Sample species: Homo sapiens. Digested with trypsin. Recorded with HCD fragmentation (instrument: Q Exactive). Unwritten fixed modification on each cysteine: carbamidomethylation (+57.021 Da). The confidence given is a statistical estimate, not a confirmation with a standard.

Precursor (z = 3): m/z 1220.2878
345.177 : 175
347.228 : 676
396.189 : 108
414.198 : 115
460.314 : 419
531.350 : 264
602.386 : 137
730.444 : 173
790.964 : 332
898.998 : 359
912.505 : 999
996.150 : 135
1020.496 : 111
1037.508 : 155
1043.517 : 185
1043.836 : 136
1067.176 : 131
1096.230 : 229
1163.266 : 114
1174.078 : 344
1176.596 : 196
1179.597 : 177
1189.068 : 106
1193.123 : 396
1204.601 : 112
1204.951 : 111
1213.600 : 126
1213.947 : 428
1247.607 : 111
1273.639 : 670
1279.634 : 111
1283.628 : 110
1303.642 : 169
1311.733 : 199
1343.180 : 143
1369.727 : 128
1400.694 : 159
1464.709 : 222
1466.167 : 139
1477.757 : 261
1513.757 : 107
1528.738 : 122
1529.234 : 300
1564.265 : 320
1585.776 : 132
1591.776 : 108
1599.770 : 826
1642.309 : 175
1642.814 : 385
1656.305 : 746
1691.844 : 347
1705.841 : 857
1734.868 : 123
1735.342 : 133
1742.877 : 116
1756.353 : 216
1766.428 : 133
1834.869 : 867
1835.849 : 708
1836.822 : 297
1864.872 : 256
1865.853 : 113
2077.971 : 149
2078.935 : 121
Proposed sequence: unknown